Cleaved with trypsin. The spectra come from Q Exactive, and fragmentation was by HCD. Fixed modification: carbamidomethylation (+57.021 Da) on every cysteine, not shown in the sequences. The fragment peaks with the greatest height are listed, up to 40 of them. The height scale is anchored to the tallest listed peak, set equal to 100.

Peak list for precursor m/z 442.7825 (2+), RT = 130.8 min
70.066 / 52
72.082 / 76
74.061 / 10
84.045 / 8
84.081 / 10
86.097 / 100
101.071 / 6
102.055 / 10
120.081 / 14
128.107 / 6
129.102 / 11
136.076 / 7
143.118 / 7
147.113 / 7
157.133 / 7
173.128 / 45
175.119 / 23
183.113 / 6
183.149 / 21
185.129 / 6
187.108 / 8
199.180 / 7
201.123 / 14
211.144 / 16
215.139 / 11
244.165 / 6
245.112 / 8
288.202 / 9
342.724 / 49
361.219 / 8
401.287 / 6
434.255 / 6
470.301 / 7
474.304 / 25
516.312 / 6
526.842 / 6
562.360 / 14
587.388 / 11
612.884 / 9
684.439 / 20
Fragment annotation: 70.07 Imm-P; 72.08 Imm-V; 86.10 Imm-L/I; 173.13 a2; 175.12 y1; 183.11 b2-H2O; 183.15 LP-CO internal; 187.11 VS internal; 201.12 b2; 211.14 LP internal; 342.72 y6++; 361.22 y3; 474.30 y4; 587.39 y5; 684.44 y6
Top hit: SLPLLVSR, 99%
Monoisotopic mass: 883.5491 Da | Error: +1.5 ppm | Intensity explained: 70% | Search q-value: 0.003